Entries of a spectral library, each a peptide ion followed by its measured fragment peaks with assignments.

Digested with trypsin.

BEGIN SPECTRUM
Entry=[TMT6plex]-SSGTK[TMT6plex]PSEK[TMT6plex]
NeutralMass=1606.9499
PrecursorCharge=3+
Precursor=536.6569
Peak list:
(140.125,3),
(155.125,2),
(156.120,13),
(157.059,2),
(157.133,7),
(158.131,15),
(159.131,6),
(173.148,4),
(175.156,6),
(176.158,18),
(185.090,2),
(186.153,10),
(188.159,24),
(220.153,2),
(229.168,5),
(230.169,100) [intact tag],
(289.207,3) [a1],
(376.272,6) [y1],
(446.288,6),
(460.282,8) [b5++],
(505.315,4) [y2],
(523.831,4) [y5++],
(526.655,4),
(530.653,6) [precursor-H2O+++],
(534.302,3) [a4],
(561.315,3),
(562.301,5) [b4],
(579.328,5),
(592.348,5) [y3],
(602.847,4),
(602.871,3) [y7++],
(616.843,6) [b8++],
(625.849,11),
(646.384,5) [y8++],
(671.388,3) [y4-H2O],
(689.401,35) [y4],
(703.403,3),
(703.903,3),
(711.915,3),
(713.413,3),
(716.412,4),
(716.906,5),
(717.409,7),
(717.913,7),
(724.912,2),
(725.417,38),
(725.917,69),
(734.438,3),
(735.441,3),
(737.455,3),
(740.919,3),
(761.431,5),
(762.436,9),
(764.438,6),
(889.537,2),
(916.541,3),
(917.525,5),
(918.541,3),
(919.554,4) [b5],
(1222.668,2),
(1291.707,4),
(1293.696,7),
(1297.727,3),
(1299.714,3)
END SPECTRUM
Chance of being right: 99%

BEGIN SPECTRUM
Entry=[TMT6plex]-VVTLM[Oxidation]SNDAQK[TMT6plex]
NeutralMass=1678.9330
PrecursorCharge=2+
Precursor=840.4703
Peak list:
(101.100,2),
(111.097,2),
(119.138,2),
(166.052,2),
(171.074,2),
(173.147,4),
(176.156,2),
(183.112,2),
(230.169,16) [intact tag],
(301.241,2) [a1],
(318.112,2),
(329.239,6) [b1],
(376.273,2) [y1],
(394.137,2),
(401.316,2),
(428.308,9) [b2],
(431.317,2),
(438.135,2),
(487.298,2),
(501.352,2) [a3],
(504.328,2) [y2],
(529.350,9) [b3],
(529.383,2),
(559.348,2),
(569.809,3),
(575.355,2),
(575.371,15) [y3],
(614.443,7) [a4],
(618.311,3) [y9-NH3++],
(637.239,3),
(641.440,2),
(642.431,4) [b4],
(643.351,2),
(655.395,2),
(666.381,2),
(668.316,2),
(675.370,2),
(690.396,4) [y4],
(715.414,2),
(735.336,3),
(750.419,2),
(758.430,2),
(773.436,4),
(786.452,4),
(799.144,2),
(799.969,2),
(804.431,3) [y5],
(807.967,6),
(808.471,100) [precursor-CH4SO++],
(810.309,3),
(818.471,2),
(831.462,6) [precursor-H2O++],
(831.985,2),
(832.960,7),
(842.946,2),
(843.404,3),
(891.474,8) [y6],
(931.467,2),
(974.522,2),
(1005.505,4),
(1041.578,3) [b8-CH4SO],
(1105.573,2) [b8],
(1106.597,2),
(1252.631,2) [y9]
END SPECTRUM
Chance of being right: 99%